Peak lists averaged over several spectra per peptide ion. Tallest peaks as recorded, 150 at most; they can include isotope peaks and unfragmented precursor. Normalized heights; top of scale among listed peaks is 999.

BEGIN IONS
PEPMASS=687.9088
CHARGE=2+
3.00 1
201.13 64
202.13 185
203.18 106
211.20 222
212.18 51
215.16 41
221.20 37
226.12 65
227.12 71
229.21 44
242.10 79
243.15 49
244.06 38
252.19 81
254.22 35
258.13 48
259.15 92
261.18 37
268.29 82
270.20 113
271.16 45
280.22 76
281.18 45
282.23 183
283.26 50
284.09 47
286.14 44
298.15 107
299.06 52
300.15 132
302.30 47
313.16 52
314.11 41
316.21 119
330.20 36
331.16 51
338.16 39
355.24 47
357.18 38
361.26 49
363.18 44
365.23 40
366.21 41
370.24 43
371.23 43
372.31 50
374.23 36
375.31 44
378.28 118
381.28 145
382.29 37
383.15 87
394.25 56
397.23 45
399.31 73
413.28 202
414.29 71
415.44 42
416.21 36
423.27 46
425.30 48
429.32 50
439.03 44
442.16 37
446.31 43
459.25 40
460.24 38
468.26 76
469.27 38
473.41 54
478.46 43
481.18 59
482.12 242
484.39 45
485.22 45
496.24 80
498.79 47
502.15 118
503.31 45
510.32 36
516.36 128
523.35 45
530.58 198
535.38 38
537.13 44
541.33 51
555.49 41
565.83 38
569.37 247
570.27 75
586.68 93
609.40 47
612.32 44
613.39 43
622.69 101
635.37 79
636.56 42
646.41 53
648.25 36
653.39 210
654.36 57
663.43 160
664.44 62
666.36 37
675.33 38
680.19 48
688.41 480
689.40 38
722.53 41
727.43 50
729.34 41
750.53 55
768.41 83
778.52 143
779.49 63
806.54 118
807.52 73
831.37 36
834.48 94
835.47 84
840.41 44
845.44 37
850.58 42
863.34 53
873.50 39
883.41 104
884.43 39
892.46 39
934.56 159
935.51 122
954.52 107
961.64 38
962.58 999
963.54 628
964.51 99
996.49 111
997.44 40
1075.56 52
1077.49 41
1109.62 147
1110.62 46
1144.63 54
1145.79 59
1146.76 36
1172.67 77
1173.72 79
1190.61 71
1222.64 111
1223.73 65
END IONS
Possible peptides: {"ALDIRPPAQPLAL": "very high, 99%"}
Elemental formula: C63H107N17O17; Matched intensity: 30%; Bond coverage: 9 of 12; Protein's organism: Escherichia coli; Stretches of unproven order: A1-L2, Q9-P10, A12-L13
Peak labels:
203.18 y2 +AL
316.21 y3 +L
612.32 y6 +AQP
806.54 y8 +PP
962.58 y9 +R
1190.61 y11 +DI
300.15 b3 +ALD
569.37 b5 +IR
666.36 b6 +P
834.48 b8 +PA
298.15 y3-H2O
523.35 y5-H2O
1173.72 y11-NH3
282.23 b3-H2O
934.56 a9
413.28 b4 or y4
482.12 y9(2+) or b9(2+)
570.27 b5+i
807.52 y8+i
963.54 y9+i

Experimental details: Source organism: Escherichia coli. The experiment used HCD for fragmentation. Fragment tolerance: 0.5 m/z.